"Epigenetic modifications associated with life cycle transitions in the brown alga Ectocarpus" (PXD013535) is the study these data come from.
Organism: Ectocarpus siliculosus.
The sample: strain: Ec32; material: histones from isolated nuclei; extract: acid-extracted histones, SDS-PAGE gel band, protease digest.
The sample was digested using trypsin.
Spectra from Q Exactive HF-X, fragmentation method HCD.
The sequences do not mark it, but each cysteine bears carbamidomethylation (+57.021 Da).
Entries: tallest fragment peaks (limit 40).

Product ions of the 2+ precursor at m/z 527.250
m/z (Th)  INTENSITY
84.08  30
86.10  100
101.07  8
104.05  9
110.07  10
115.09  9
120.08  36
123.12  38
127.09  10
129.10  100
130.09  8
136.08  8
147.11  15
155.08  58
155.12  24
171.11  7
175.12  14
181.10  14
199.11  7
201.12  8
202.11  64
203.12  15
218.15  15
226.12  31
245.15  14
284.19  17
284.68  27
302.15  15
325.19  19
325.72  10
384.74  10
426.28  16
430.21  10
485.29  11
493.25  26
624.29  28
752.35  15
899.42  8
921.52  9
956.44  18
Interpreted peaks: 101.07 is Imm-Q, 104.05 is Imm-M, 120.08 is Imm-F, 127.09 is a2+, 155.08 is b2+, 175.12 is y1+, 302.15 is b3+, 430.21 is b4+, 493.25 is y5+, 624.29 is y6+, 752.35 is y7+, 899.42 is y8+, 956.44 is y9+
First choice: PGFQMGGGFR
Estimated confidence: near certain, 99%
Competing matches: none in contention
Modified residues: none; Monoisotopic mass: 1052.4862 Da; Explained intensity: 29%; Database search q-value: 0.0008; Neutral mass: 1052.485 Da